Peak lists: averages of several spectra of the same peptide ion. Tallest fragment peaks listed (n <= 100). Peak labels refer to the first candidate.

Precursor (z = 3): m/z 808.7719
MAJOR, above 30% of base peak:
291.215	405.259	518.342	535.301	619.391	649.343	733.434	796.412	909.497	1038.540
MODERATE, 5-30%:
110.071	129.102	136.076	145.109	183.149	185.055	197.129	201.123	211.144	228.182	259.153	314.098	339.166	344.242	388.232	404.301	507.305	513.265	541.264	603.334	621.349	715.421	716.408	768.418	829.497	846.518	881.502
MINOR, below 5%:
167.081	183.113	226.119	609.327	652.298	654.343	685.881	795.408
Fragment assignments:
| m/z | ion |
|---|---|
| 291.215 | y1+ |
| 405.259 | y2+ |
| 518.342 | y3+ |
| 619.391 | y4+ |
| 733.434 | y5+ |
| 846.518 | y6+ |
| 259.153 | b1+ |
| 535.301 | b3+ |
| 649.343 | b4+ |
| 796.412 | b5+ |
| 909.497 | b6+ |
| 1038.540 | b7+ |
| 388.232 | y2-NH3+ |
| 715.421 | y5-H2O+ |
| 716.408 | y5-NH3+ |
| 829.497 | y6-NH3+ |
| 344.242 | a2+ |
| 507.305 | a3+ |
| 621.349 | a4+ |
| 768.418 | a5+ |
| 881.502 | a6+ |
| 183.113 | internal LS-H2O |
| 183.149 | internal PL-CO |
| 201.123 | internal LS |
| 211.144 | internal PL |
| 541.264 | internal PLSNE |
| 654.343 | internal PLSNEI |
| 136.076 | Imm-Y |
| 145.109 | whole tag |
Plausible peptides:
1. (+144.10)-NLYNFLEPLSNEINTLNK(+144.10): very high, 99%
Modifications: an iTRAQ 4-plex tag on the N-terminus and an iTRAQ 4-plex tag on K18
Elemental formula: C104[13C]6H174N26[15N]2O33
Theoretical neutral mass: 2423.2940 Da
Matched intensity: 89%
Backbone bonds with an ion: 12 of 17
Order not shown by the fragments: L2-Y3, P8-E12

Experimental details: Taxonomy: Plasmodium falciparum. Acquired with HCD fragmentation.